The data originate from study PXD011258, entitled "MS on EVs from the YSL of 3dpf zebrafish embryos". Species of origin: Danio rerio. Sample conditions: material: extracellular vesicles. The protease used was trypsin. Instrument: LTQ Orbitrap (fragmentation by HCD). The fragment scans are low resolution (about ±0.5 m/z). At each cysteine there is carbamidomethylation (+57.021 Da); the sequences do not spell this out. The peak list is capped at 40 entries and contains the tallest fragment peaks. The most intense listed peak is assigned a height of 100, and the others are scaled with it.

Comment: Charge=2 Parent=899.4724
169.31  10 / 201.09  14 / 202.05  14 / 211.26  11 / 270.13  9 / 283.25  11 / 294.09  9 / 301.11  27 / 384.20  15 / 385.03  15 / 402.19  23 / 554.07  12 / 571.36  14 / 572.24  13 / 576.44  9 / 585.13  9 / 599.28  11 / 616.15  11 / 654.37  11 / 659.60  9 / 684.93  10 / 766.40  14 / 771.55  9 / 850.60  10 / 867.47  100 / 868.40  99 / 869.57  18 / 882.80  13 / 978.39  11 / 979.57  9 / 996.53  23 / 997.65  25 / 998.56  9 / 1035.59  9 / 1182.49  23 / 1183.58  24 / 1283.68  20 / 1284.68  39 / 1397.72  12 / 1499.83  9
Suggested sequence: NSVTLTWEPPLLDGGAK
Posterior probability: 90%
Competing matches: nothing close
PTMs: none | Chemical formula: C81H128N20O26 | Matched intensity: 38% | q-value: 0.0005 | Species: Danio rerio | Residues whose order the peaks leave open: N1-S2, P9-K17
Fragment annotation:
169.31  10 <?> / 201.09  14 <y2-NH3> / 202.05  14 <b2> / 211.26  11 <?> / 270.13  9 <?> / 283.25  11 <b3-H2O> / 294.09  9 <?> / 301.11  27 <b3> / 384.20  15 <b4-H2O> / 385.03  15 <?> / 402.19  23 <b4> / 554.07  12 <?> / 571.36  14 <?> / 572.24  13 <?> / 576.44  9 <?> / 585.13  9 <?> / 599.28  11 <b6-NH3> / 616.15  11 <?> / 654.37  11 <?> / 659.60  9 <?> / 684.93  10 <?> / 766.40  14 <?> / 771.55  9 <?> / 850.60  10 <?> / 867.47  100 <y9> / 868.40  99 <?> / 869.57  18 <?> / 882.80  13 <?> / 978.39  11 <?> / 979.57  9 <?> / 996.53  23 <y10> / 997.65  25 <?> / 998.56  9 <?> / 1035.59  9 <?> / 1182.49  23 <y11> / 1183.58  24 <?> / 1283.68  20 <y12> / 1284.68  39 <?> / 1397.72  12 <?> / 1499.83  9 <?>